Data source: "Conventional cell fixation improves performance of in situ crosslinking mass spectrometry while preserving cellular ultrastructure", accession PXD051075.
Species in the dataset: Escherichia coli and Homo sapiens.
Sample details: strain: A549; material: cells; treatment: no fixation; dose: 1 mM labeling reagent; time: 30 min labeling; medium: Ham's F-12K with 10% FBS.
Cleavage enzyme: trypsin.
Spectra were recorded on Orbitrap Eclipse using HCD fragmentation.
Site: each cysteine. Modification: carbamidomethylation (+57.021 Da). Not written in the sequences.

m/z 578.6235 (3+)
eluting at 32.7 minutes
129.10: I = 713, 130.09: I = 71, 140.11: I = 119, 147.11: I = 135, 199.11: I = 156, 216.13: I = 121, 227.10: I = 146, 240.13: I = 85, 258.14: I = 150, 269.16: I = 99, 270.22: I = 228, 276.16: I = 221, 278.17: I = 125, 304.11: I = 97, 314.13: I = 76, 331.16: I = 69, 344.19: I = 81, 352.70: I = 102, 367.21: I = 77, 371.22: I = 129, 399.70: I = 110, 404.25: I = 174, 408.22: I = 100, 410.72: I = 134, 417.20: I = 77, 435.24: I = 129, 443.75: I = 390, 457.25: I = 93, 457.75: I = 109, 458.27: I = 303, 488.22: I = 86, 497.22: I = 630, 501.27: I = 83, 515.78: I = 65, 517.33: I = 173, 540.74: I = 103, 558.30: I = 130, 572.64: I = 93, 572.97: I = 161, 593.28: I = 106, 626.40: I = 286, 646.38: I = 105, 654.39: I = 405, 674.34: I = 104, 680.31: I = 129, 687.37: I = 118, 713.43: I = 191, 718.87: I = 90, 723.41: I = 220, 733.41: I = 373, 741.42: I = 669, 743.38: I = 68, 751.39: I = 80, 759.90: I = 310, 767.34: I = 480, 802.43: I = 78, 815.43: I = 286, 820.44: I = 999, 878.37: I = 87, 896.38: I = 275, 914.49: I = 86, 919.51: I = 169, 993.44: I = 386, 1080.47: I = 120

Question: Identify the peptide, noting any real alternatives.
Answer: SRLTPVSPESSSTEEK
Estimated probability: 99%

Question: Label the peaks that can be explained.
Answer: 147.11 [y1] | 276.16 [y2] | 593.28 [y5] | 680.31 [y6] | 767.34 [y7] | 896.38 [y8] | 993.44 [y9] | 497.22 [y9 2+] | 1080.47 [y10] | 540.74 [y10 2+] | 458.27 [b4] | 278.17 [b5 2+] | 654.39 [b6] | 741.42 [b7] | 371.22 [b7 2+] | 129.10 [y1-H2O] | 130.09 [y1-NH3] | 258.14 [y2-H2O] | 878.37 [y8-H2O] | 488.22 [y9-H2O 2+] | 269.16 [b5-H2O 2+] | 723.41 [b7-H2O] | 626.40 [a6] | 713.43 [a7] | 304.11 [int(ESS)] | 314.13 [int(SPE)]

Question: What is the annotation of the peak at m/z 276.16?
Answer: The signal at m/z 276.16 is annotated y2: the last 2 residues (EK), charge 1+.